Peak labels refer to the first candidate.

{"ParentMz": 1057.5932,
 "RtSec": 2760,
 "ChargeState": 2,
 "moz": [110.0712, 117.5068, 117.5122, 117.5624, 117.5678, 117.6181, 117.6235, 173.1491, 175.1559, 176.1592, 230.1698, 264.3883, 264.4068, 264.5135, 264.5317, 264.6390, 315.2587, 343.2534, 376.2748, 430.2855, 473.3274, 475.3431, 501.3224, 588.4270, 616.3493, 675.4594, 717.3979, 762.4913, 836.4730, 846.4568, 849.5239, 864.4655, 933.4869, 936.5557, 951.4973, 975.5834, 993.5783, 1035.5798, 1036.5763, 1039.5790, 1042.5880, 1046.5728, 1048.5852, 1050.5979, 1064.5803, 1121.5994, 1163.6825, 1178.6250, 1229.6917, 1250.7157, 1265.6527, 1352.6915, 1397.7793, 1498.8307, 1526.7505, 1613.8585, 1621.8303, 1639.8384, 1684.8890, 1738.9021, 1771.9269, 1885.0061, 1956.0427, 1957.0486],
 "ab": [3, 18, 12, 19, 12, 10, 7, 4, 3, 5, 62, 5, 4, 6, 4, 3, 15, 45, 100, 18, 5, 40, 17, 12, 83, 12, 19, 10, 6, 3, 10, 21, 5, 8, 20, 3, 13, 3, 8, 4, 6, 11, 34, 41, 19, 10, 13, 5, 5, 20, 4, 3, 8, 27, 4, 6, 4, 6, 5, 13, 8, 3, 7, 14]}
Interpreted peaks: 376.27 = y1, 475.34 = y2, 588.43 = y3, 675.46 = y4, 762.49 = y5, 849.52 = y6, 936.56 = y7, 993.58 = y8, 1050.60 = y9, 1163.68 = y10, 1250.72 = y11, 1397.78 = y12, 1498.83 = y13, 1613.86 = y14, 1684.89 = y15, 1771.93 = y16, 343.25 = b1, 430.29 = b2, 501.32 = b3, 616.35 = b4, 717.40 = b5, 864.47 = b6, 951.50 = b7, 1064.58 = b8, 1121.60 = b9, 1178.63 = b10, 1265.65 = b11, 1352.69 = b12, 1526.75 = b14, 1639.84 = b15, 1738.90 = b16, 846.46 = b6-H2O, 933.49 = b7-H2O, 1046.57 = b8-H2O, 1621.83 = b15-H2O, 315.26 = a1, 473.33 = a3, 836.47 = a6, 1048.59 = p-H2O^2+, 230.17 = tag ion
Putative peptide: [TMT6plex]-LSADTFSLGGSSSSIVK[TMT6plex]
Confidence: 99%
PTMs: a TMT 6/10/11-plex tag on the N-terminus and a TMT 6/10/11-plex tag on K17
Molecular formula: C87[13C]8H158N20[15N]2O31
Theoretical neutral mass: 2113.1672 Da
Precursor error: +2.2 ppm
Matched intensity: 82%
Cleavages seen: 16 of 16
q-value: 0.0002
Neutral mass: 2113.172 Da

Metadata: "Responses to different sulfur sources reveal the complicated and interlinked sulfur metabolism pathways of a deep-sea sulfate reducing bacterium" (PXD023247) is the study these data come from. Sampled organism(s): Oceanidesulfovibrio marinus. Conditions of this sample: run type: fraction series; strain: CS1; material: cells. Digestion: trypsin. The instrument was Q Exactive Plus, and the fragmentation method was HCD.